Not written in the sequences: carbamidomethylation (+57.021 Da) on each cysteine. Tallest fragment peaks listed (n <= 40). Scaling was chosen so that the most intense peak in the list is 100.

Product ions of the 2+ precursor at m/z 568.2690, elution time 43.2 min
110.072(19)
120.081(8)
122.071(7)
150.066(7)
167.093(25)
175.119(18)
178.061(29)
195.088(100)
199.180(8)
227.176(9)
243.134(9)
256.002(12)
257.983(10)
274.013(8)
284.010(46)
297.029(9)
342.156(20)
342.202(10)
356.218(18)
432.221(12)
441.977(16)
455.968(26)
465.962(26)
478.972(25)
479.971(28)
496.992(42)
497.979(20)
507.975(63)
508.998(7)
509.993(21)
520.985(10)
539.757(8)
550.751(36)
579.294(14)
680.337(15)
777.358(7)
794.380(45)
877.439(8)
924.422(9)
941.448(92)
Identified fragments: 110.072 -> imm H, 120.081 -> imm F, 167.093 -> a2, 175.119 -> y1, 195.088 -> b2, 342.156 -> b3, 432.221 -> y4, 539.757 -> y9++, 579.294 -> y5, 680.337 -> y6, 777.358 -> y7-NH3, 794.380 -> y7, 924.422 -> y8-NH3, 941.448 -> y8
ID: GHFNTFGAER
Chance of being right: 0.99
Not ruled out: nothing close
Chemical formula: C50H70N16O15
Error: +2.5 ppm
Bonds covered: 7 of 9
Observed mass: 1134.523 Da

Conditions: This one is from Homo sapiens. MS2 fragmentation method: HCD.